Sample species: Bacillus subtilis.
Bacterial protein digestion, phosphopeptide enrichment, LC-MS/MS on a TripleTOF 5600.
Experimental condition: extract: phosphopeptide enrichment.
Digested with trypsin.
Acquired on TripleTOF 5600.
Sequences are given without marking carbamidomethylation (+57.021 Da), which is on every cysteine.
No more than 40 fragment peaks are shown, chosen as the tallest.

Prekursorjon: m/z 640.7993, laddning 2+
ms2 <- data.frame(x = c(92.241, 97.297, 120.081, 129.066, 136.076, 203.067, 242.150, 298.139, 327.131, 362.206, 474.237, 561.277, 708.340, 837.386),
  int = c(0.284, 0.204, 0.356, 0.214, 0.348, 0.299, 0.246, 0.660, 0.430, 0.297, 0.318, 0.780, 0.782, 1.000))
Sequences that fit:
1. DSLQEFSNANR - very strong, 99%
Modified residues: none; Elemental formula: C52H81N17O21; Calculated monoisotopic mass: 1279.5793 Da; Error: +3.7 ppm; Share of listed intensity explained: 71%; Cleavages seen: 5 of 10; Source protein: Uncharacterized protein YqeY (yqeY, P54464); Observed mass: 1279.584 Da
Fragment matches: F immonium at 120.08; b2 at 203.07; int. LQ at 242.15; b3-H2O at 298.14; y4 at 474.24; y5 at 561.28; y6 at 708.34; y7 at 837.39